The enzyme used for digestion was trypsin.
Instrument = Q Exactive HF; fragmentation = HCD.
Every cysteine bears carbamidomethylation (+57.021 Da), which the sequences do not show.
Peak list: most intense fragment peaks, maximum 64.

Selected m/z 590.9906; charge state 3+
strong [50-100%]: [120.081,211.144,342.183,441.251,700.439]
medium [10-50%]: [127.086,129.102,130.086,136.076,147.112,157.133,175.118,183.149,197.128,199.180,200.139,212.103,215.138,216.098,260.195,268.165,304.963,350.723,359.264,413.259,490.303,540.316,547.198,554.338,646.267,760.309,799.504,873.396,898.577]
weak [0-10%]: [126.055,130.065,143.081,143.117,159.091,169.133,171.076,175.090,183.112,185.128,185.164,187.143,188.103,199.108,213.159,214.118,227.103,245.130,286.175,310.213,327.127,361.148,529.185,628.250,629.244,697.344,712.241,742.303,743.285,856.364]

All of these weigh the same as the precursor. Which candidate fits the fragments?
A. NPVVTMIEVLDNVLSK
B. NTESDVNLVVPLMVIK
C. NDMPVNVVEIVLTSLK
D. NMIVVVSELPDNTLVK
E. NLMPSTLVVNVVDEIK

NTESDVNLVVPLMVIK, candidate B.

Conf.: 99%
Fragment matches: 129.102 (y1-H2O), 130.086 (y1-NH3), 147.112 (y1), 188.103 (a2), 216.098 (b2), 260.195 (y2), 310.213 (internal VPL), 327.127 (b3-H2O), 342.183 (internal PLM), 350.723 (y6^2), 359.264 (y3), 441.251 (internal VPLM), 490.303 (y4), 529.185 (b5-H2O), 547.198 (b5), 554.338 (internal PLMVI), 628.250 (b6-H2O), 629.244 (b6-NH3), 646.267 (b6), 700.439 (y6), 742.303 (b7-H2O), 743.285 (b7-NH3), 760.309 (b7), 799.504 (y7), 856.364 (b8-NH3), 873.396 (b8), 898.577 (y8)